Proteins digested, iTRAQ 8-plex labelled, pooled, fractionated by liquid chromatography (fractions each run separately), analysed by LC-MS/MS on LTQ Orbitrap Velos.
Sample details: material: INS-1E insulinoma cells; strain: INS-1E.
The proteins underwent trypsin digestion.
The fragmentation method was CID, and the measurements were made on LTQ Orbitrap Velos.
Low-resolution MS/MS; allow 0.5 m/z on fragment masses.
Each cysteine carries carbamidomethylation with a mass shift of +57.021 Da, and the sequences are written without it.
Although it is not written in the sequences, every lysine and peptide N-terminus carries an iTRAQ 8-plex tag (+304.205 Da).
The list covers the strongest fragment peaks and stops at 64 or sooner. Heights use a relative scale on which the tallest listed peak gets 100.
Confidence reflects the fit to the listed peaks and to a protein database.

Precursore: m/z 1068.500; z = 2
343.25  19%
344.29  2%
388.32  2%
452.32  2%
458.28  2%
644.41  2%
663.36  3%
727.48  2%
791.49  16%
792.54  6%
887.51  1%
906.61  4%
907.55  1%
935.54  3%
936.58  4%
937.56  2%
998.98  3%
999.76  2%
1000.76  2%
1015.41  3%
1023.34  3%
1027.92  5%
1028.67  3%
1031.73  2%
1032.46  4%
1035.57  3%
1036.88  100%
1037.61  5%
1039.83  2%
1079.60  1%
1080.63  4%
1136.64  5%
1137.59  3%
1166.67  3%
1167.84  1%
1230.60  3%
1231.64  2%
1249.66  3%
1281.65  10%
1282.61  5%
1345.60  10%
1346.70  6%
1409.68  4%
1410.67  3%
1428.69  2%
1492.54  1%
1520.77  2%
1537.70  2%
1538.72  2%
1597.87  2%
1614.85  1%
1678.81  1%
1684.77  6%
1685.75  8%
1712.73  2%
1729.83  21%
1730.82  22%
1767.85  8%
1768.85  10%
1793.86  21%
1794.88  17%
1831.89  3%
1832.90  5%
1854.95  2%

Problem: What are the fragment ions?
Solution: 343.25 y3 +PAR, 458.28 y4 +D, 644.41 y6 +SV, 791.49 y7 +F, 906.61 y8 +D, 1035.57 y9 +E, 1136.64 y10 +T, 1249.66 y11 +I, 1409.68 y12 +C, 1537.70 y13 +Q, 1684.77 y14 +F, 452.32 b1 +M(+15.99), 1230.60 b7, 1345.60 b8 +D, 1678.81 b11 +FSV, 1793.86 b12 +D, 792.54 y7 isotope, 907.55 y8 isotope, 1137.59 y10 isotope, 1346.70 b8 isotope, 1410.67 y12 isotope, 1538.72 y13 isotope, 1685.75 y14 isotope, 1794.88 b12 isotope

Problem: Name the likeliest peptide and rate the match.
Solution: {"M(+15.99)FQCITEDFSVDPAR": "99%"}

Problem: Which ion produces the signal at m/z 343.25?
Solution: m/z 343.25: y3, the last 3 residues (PAR), charge 1+.

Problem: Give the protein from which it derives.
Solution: Chronophin (Pdxp, Q8VD52, Rattus norvegicus), residues 214 to 228.

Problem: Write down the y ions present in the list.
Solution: y3, y4, y6, y7, y8, y9, y10, y11, y12, y13 and y14.

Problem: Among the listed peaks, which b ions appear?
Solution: b1, b7, b8, b11 and b12.